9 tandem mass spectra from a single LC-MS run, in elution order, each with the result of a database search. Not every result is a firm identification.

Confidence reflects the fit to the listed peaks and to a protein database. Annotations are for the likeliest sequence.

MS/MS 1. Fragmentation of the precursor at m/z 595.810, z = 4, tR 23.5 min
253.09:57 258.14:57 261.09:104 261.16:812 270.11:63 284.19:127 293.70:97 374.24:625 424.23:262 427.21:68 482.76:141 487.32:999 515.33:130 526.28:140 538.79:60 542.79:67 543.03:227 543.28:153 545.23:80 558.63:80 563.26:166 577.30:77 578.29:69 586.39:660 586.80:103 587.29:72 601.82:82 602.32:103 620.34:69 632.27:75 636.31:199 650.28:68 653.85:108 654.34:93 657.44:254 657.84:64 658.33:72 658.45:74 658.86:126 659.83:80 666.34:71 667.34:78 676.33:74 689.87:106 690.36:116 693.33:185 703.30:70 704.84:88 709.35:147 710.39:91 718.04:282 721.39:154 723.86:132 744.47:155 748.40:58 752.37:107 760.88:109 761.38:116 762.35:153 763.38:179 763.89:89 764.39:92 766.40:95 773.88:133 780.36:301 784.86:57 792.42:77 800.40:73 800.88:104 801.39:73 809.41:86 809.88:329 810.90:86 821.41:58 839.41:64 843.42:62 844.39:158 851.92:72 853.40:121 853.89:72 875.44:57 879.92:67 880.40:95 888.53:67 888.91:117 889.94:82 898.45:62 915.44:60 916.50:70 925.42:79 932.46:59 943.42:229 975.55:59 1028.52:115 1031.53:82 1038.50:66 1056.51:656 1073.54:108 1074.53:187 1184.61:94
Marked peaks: 258.14 a3, 261.16 y2, 270.11 internal PDG, 293.70 y5++, 374.24 y3, 424.23 b4-H2O, 487.32 y4, 586.39 y5, 601.82 b11++, 602.32 b11++ M+1, 636.31 b6-H2O, 653.85 y12++, 657.44 y6, 666.34 b12-H2O++, 693.33 b7-H2O, 710.39 y13++, 718.04 y20+++, 723.86 b13-H2O++, 744.47 y7, 752.37 b14-H2O++, 761.38 b14++, 780.36 b8-H2O, 809.88 b15-H2O++, 853.40 b16-H2O++, 853.89 b16-NH3++, 888.91 b17-H2O++, 916.50 y9, 943.42 b9-H2O, 1031.53 y10, 1056.51 b10-H2O, 1074.53 b10, 1184.61 b11-H2O
Suggested sequence: EVGRPDGSYIKFDGN[Deamidated]SAVLINK
Chance of being right: 95%
Alternatives: none close

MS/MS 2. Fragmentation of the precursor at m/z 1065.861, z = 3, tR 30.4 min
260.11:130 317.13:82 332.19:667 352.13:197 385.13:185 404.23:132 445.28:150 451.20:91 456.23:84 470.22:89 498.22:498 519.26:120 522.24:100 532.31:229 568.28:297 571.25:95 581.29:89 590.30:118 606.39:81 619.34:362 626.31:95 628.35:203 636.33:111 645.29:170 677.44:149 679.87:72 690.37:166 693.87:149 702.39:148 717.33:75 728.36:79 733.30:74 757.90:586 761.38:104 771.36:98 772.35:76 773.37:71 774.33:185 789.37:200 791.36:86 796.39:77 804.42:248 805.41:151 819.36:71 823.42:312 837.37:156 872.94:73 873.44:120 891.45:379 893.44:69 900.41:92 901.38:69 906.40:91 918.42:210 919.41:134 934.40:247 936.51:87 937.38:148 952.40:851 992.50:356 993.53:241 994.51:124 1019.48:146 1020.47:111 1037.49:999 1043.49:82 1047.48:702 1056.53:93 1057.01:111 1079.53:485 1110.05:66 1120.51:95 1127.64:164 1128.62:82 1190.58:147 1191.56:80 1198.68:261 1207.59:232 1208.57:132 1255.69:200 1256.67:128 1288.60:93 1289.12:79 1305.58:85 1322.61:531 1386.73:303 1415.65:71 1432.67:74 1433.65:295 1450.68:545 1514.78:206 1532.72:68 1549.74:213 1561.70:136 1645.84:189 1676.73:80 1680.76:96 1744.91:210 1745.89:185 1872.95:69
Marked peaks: 260.11 internal MQ, 317.13 internal GMQ, 332.19 y3, 352.13 b3, 445.28 y4, 451.20 b4, 522.24 b5, 532.31 y5, 619.34 y6, 628.35 b13++, 690.37 y7, 693.87 b14++, 717.33 y14-NH3++, 757.90 b15++, 804.42 b8, 823.42 b16++, 872.94 b17++, 873.44 y9-H2O, 891.45 y9, 992.50 y10, 994.51 b19++, 1079.53 y11, 1127.64 b11, 1190.58 y12-NH3, 1198.68 b12, 1207.59 y12, 1255.69 b13, 1288.60 b25++, 1305.58 y13-NH3, 1322.61 y13, 1386.73 b14, 1432.67 y14-H2O, 1433.65 y14-NH3, 1450.68 y14, 1514.78 b15, 1532.72 y15-NH3, 1549.74 y15, 1645.84 b16, 1680.76 y16, 1744.91 b17, 1872.95 b18
Suggested sequence: MGYVAGPKPLLAGMQMVQDQSTSNASSIGQK isolated at M+1
Chance of being right: 90%
Alternatives: none close

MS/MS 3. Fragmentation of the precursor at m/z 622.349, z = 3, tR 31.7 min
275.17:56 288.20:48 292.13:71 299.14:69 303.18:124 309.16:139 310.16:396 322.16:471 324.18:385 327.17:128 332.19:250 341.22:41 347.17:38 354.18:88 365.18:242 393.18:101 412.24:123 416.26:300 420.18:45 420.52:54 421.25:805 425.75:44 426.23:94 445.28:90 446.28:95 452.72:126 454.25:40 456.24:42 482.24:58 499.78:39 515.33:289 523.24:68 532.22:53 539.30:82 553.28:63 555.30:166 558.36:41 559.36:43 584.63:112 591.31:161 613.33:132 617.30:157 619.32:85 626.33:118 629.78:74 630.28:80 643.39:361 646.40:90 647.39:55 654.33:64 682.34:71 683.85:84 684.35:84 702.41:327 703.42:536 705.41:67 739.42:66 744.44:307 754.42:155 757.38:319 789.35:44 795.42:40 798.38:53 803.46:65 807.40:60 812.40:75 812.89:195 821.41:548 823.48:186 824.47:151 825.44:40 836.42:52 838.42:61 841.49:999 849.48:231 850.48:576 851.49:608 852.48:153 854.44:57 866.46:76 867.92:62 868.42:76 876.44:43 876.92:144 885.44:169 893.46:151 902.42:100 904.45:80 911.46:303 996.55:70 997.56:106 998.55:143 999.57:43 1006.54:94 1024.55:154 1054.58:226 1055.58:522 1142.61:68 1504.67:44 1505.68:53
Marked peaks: 303.18 y3, 309.16 internal PTQ-H2O, 327.17 internal PTQ, 341.22 internal QVL, 412.24 y8-H2O++, 416.26 y4, 421.25 y8++, 456.24 b7++, 515.33 y5, 539.30 internal K[Biotin]AL, 555.30 b3, 626.33 b4, 643.39 y6, 654.33 internal K[Biotin]ALD, 739.42 b5, 744.44 y7, 823.48 y8-H2O, 824.47 y8-NH3, 841.49 y8, 854.44 b6, 893.46 b7-H2O, 911.46 b7, 996.55 a8, 1006.54 b8-H2O, 1024.55 b8
Suggested sequence: TVK[Biotin]ALDGLPTQVLAGR
Chance of being right: 85%
Alternatives: none close

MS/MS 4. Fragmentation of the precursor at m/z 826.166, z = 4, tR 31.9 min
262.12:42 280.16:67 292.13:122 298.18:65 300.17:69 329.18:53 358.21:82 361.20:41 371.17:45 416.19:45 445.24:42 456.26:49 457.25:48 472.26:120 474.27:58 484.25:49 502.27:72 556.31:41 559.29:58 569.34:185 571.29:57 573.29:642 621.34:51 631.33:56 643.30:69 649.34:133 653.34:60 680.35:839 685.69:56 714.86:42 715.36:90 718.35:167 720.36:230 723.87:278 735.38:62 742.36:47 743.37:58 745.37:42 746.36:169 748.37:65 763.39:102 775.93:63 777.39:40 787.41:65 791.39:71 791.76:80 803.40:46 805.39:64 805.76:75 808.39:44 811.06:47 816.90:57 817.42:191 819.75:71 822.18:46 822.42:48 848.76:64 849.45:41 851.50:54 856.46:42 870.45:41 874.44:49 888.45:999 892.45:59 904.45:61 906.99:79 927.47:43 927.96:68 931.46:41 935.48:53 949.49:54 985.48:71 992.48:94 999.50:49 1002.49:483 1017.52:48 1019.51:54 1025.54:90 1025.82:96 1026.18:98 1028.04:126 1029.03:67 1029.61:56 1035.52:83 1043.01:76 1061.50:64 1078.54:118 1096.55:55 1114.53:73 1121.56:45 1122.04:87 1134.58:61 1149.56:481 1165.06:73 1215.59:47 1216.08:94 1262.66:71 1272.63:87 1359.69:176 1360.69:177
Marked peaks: 484.25 y4, 571.29 y5, 653.34 y12++, 680.35 b11-H2O++, 718.35 y6, 803.40 y15++, 817.42 y7, 870.45 y8-H2O, 888.45 y8, 1017.52 y9-H2O, 1035.52 y9, 1096.55 y21++, 1149.56 y10, 1359.69 b11-H2O, 1360.69 b11-NH3
Suggested sequence: EVLPGK[Biotin]PYPLGATFDGQGVNFAVFSEHAK
Chance of being right: 40%
Alternatives: none close

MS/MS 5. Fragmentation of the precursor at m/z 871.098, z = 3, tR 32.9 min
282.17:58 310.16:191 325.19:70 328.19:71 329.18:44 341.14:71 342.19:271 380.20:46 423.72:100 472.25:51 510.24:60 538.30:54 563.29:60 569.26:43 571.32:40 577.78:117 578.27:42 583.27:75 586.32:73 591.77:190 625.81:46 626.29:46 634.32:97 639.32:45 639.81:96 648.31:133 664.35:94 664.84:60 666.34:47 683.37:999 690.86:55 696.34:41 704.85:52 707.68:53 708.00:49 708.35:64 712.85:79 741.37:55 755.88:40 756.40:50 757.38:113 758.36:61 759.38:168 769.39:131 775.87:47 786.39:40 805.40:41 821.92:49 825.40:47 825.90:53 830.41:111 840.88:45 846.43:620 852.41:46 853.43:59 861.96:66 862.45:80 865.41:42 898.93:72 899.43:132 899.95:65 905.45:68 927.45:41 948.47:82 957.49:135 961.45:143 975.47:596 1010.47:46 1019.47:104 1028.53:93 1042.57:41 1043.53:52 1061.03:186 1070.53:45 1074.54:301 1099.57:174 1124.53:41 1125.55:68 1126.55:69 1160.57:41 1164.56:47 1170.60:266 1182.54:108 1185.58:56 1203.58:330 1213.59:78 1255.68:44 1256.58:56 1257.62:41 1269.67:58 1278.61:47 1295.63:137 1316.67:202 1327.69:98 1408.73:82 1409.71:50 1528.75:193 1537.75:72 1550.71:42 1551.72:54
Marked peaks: 342.19 y4++, 423.72 y5++, 510.24 b9++, 583.27 b10-NH3++, 586.32 y3, 591.77 b10++, 639.81 b11-NH3++, 648.31 b11++, 666.34 y4-NH3, 683.37 y4, 696.34 b12-NH3++, 704.85 b12++, 758.36 b7, 769.39 b13++, 846.43 y5, 905.45 b8, 975.47 y6, 1019.47 b9, 1074.54 y7, 1182.54 b10, 1185.58 y8-H2O, 1203.58 y8, 1278.61 b11-NH3, 1295.63 b11, 1316.67 y9, 1408.73 b12, 1537.75 b13
Suggested sequence: IN[Deamidated]GKDQTFNYLLEVEYPGK[Biotin]R
Chance of being right: 35%
Alternatives: none close

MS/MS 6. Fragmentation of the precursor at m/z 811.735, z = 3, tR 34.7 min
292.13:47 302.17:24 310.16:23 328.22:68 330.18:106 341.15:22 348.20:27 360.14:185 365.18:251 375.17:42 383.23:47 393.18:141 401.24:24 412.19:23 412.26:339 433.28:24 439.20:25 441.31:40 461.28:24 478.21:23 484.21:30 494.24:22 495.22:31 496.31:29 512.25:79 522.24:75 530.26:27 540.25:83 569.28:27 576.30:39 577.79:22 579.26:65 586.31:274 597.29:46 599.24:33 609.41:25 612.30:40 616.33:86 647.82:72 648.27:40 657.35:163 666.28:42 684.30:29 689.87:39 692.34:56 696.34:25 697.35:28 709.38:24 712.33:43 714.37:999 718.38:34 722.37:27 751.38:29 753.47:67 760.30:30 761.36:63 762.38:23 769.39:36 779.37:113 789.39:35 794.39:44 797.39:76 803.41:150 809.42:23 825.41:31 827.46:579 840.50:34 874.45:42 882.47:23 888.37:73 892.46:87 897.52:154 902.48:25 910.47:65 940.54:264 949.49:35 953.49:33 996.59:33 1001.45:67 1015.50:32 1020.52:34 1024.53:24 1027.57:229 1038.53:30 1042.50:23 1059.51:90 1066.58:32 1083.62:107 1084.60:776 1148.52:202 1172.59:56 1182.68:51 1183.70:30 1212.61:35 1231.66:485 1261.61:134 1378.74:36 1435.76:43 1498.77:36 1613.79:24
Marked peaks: 330.18 b3-H2O, 360.14 y3, 433.28 a4, 461.28 b4, 576.30 b5, 760.30 y6, 888.37 y7, 1001.45 y8, 1042.50 b10-NH3, 1059.51 b10, 1148.52 y9, 1172.59 b11, 1261.61 y10
Suggested sequence: FSLIDPTGNNIIFIQRDEPED
Chance of being right: 90%
Alternatives: none close

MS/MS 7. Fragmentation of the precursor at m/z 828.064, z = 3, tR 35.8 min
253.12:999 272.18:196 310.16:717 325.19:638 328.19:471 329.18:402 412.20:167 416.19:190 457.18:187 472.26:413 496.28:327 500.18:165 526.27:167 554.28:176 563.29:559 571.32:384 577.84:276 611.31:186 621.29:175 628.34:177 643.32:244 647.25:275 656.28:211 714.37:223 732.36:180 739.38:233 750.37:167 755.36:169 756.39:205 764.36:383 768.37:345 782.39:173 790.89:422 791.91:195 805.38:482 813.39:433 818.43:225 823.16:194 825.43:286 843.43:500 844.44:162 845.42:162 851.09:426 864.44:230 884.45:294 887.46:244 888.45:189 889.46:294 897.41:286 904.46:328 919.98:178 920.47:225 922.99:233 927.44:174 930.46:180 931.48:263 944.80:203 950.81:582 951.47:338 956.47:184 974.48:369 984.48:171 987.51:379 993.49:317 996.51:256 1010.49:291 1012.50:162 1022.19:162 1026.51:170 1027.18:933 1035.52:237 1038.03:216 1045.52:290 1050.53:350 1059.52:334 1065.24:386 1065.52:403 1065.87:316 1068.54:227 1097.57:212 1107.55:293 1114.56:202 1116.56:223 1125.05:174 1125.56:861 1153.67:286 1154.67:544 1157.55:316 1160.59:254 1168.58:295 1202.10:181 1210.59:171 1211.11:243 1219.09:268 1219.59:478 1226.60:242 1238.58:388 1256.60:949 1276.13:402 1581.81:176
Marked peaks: 253.12 y2, 325.19 internal PQV, 328.19 b3, 472.26 internal PQVF, 554.28 b9-H2O++, 563.29 b9++, 571.32 internal PQVFV, 628.34 internal PQVFVG, 714.37 b7, 732.36 b12-H2O++, 782.39 b13-NH3++, 790.89 b13++, 864.44 b14++, 984.48 b17-NH3++, 1012.50 b18-H2O++, 1050.53 b8-H2O, 1068.54 b8, 1097.57 a9, 1107.55 b9-H2O, 1125.56 b9, 1226.60 y12, 1238.58 b10-H2O, 1256.60 b10
Suggested sequence: VVEVDATK[Biotin]GMPQVFVGTGGMAY
Chance of being right: 40%
Alternatives: none close

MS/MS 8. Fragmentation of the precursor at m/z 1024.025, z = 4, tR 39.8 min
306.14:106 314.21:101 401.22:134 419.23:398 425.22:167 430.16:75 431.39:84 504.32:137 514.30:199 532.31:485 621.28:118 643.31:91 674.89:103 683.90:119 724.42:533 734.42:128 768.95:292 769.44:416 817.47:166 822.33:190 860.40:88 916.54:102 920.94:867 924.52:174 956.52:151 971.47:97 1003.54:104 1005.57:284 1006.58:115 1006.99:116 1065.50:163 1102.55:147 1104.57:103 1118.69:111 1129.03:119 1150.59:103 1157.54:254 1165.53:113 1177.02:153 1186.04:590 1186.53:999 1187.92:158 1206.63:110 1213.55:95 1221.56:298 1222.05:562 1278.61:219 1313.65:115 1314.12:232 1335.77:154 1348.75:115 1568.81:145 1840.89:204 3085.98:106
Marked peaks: 314.21 internal IVT, 401.22 b4-H2O, 419.23 b4, 425.22 internal PGQAA, 514.30 b5-H2O, 532.31 b5, 621.28 y5, 920.94 y16++, 956.52 b10, 971.47 y17++, 1006.99 y18++, 1129.03 y20++, 1157.54 y21++, 1177.02 y22-H2O++, 1186.04 y22++, 1221.56 y23++, 1348.75 b14-H2O, 1840.89 y16
Suggested sequence: LSFALPGQAAPIVTVALAGGEDATPPMHLDTVTLDTDEEK isolated at M+2
Chance of being right: 90%
Alternatives: none close

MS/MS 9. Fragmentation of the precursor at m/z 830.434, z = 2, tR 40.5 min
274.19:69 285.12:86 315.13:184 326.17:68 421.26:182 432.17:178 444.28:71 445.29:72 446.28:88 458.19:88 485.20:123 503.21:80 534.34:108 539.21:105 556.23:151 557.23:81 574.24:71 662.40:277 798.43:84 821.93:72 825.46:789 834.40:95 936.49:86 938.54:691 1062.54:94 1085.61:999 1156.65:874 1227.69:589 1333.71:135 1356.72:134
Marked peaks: 274.19 y2, 285.12 b3-H2O, 315.13 internal NEA, 421.26 y3, 432.17 b4, 485.20 b5-H2O, 503.21 b5, 534.34 y4, 556.23 b6-H2O, 557.23 b6-NH3, 574.24 b6, 662.40 y5, 825.46 y6, 834.40 b8, 938.54 y7, 1085.61 y8, 1156.65 y9, 1227.69 y10, 1356.72 y11
Suggested sequence: TSNEAAFLYQLFVR isolated at M+1
Chance of being right: 99%
Alternatives: none close

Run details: Source species: Myxococcus xanthus. The study asks how the diguanylate cyclase DmxA is recruited to the cell division site in Myxococcus xanthus and how its cytokinesis-timed c-di-GMP burst yields phenotypically similar daughter cells. Proximity labelling with miniTurbo-tagged baits (DmxA, FtsK) versus an sfGFP-miniTurbo control was used in cephalexin-treated cells to find divisome partners. Conditions of this sample: material: cells; treatment: biotin 100 µM and cephalexin 35 µg/ml; time: 4 h; medium: 1% CTT liquid medium; extract: streptavidin enrichment of biotinylated proteins, on-bead tryptic digest. The proteins were cleaved with trypsin. Peptides were fragmented with HCD and the spectra were recorded on Orbitrap Exploris 480.